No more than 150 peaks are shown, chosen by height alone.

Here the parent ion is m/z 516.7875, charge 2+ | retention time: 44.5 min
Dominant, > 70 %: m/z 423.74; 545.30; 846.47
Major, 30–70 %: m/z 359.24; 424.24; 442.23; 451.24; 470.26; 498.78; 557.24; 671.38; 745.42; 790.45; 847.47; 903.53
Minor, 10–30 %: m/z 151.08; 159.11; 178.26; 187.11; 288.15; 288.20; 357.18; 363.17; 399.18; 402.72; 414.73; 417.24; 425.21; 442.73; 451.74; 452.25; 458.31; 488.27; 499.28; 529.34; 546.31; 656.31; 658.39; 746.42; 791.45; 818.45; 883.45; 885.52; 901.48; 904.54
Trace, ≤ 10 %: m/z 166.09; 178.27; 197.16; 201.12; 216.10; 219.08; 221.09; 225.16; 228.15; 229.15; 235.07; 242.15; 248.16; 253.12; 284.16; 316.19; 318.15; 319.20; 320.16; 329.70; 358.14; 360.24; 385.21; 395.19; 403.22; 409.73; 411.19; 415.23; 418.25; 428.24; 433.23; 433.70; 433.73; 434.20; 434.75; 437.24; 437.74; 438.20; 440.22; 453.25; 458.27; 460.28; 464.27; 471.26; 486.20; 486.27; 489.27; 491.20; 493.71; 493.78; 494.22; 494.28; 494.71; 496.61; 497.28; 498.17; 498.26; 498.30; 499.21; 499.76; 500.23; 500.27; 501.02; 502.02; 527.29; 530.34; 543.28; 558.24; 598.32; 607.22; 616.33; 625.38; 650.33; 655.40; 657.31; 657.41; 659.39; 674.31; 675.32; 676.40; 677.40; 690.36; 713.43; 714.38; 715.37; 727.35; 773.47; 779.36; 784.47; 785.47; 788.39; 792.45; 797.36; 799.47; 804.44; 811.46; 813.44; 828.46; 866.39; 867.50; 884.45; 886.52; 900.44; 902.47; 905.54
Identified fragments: [(159.11, "a2"), (187.11, "b2"), (201.12, "VT internal"), (242.15, "IQ internal"), (288.15, "b3"), (288.20, "y2"), (329.70, "y5++"), (357.18, "b4-H2O"), (414.73, "y7-H2O++"), (415.23, "y7-H2O++ M+1"), (417.24, "y3"), (418.25, "y3 M+1"), (423.74, "y7++"), (424.24, "y7++ M+1"), (451.24, "b8++"), (451.74, "b8++ M+1"), (460.28, "a5"), (464.27, "y8-H2O++"), (470.26, "b5-H2O"), (471.26, "b5-H2O M+1"), (488.27, "b5"), (489.27, "b5 M+1"), (527.29, "y4-H2O"), (545.30, "y4"), (546.31, "y4 M+1"), (598.32, "b6-H2O"), (616.33, "b6"), (658.39, "y5"), (659.39, "y5 M+1"), (745.42, "y6"), (746.42, "y6 M+1"), (828.46, "y7-H2O"), (846.47, "y7"), (847.47, "y7 M+1"), (901.48, "b8"), (902.47, "b8 M+1")]
Candidate: SVTSIQERI
How sure: secure, 99%
Molecular formula: C43H77N13O16; Intensity explained: 48%; Cleavages seen: 7 of 8; Protein match: Kinesin-like protein KIF1B (KIF1B, O60333); Species: Homo sapiens; Order not fixed by the main ion series: S1-V2
Probably mixed in: EVM[+15.9949]QAVARL (2+), giving y3 359.24, y4 458.31, y6 657.41, b6 674.31, y7 804.44

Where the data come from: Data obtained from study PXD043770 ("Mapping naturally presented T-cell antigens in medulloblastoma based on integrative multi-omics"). The sample comes from Homo sapiens. Undigested sample; no protease applied. MS/MS on Orbitrap Fusion Lumos, fragmentation by CID.